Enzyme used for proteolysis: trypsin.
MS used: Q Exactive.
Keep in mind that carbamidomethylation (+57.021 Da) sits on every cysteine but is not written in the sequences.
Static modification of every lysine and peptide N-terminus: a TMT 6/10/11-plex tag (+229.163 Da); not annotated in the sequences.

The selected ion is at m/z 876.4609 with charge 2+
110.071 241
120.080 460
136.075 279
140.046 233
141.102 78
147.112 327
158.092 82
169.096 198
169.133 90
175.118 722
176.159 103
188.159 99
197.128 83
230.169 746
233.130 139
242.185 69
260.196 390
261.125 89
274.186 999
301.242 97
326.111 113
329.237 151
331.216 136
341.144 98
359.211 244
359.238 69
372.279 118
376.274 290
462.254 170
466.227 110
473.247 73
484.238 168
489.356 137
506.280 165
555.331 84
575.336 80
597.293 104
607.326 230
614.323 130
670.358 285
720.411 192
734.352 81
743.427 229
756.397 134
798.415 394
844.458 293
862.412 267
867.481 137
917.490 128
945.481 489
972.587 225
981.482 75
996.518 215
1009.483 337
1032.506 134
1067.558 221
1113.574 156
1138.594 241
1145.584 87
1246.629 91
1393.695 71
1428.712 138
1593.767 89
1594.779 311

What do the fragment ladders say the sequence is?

The precursor has m/z 876.4609 and charge 2+, which gives a neutral mass of 1750.907 Da.

In the y series, reading runs from the C-terminus and begins at water plus a proton (19.018):
y1 175.118: +156.100 = R
y2 274.186: +99.068 = V
y ion 614.323: +340.137 = an open gap
y ion 756.397: +142.074 = maybe A + A
y ion 1032.506: +276.109 = a gap that may be E + F (this step gives no order)
y ion 1145.584: +113.078 = L/I
y ion 1246.629: +101.045 = T
y ion 1393.695: +147.066 = F
Going from the last y ion to the whole peptide (MH+): 358.22 = E with the terminal +229.16

b ladder from the N-terminus, baseline proton = 1.007:
b1 359.211: +358.204 = E with the terminal +229.16
b2 506.280: +147.069 = F
b3 607.326: +101.046 = T
b4 720.411: +113.085 = L/I
b5 867.481: +147.070 = F
b6 996.518: +129.037 = E
b7 1067.558: +71.040 = A
b8 1138.594: +71.036 = A

Sequence with mass gaps: EFTLFEAA<gap 340.137>VR. Read L as L or I.

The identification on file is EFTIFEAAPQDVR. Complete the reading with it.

PQD weighs 340.138, for the gap of 340.137.
Total: 1750.909 Da calculated, 1750.907 Da from the precursor.

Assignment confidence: confident, 99%
Peak assignments:
274.186: y2
230.169: intact tag
175.118: y1
120.080: immonium F
359.211: b1
1138.594: b8
607.326: b3
1067.558: b7
996.518: b6
720.411: b4
506.280: b2
867.481: b5
331.216: a1
756.397: y7
1032.506: y9
614.323: y5
597.293: y5-NH3
341.144: int. PQD
1246.629: y11
1145.584: y10
158.092: y1-NH3
1393.695: y12